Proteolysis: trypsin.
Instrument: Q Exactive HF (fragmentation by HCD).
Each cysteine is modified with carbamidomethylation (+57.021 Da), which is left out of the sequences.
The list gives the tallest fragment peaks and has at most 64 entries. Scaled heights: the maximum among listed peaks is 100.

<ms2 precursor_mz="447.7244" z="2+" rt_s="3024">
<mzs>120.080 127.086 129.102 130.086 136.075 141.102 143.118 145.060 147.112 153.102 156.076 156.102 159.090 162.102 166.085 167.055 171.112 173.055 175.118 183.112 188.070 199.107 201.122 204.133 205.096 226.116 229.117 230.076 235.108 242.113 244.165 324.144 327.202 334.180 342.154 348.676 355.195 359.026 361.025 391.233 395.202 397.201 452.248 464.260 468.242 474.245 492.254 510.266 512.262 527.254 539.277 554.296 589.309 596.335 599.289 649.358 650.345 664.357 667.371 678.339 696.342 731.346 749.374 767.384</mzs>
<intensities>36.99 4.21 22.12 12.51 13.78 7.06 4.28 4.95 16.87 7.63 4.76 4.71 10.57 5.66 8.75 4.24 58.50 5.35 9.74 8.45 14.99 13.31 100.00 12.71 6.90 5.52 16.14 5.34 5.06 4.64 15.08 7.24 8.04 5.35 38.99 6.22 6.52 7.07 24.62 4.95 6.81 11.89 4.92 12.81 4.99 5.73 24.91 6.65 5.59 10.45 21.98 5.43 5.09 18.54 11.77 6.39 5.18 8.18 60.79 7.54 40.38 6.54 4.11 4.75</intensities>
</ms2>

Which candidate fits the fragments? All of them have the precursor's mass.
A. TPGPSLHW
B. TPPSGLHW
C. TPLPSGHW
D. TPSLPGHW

Chosen: B (TPPSGLHW).

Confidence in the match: near certain
Annotated peaks: immonium W 159.09, a2 171.11, b2 199.11, y1 205.10, int. PSG 242.11, y2-H2O 324.14, y2 342.15, y6^2 348.68, int. PSGL 355.20, int. SGLH 395.20, y7^2 397.20, int. PPSGL 452.25, int. PSGLH 492.25, y4 512.26, int. PPSGLH 589.31, y5 599.29, y6-H2O 678.34, y6 696.34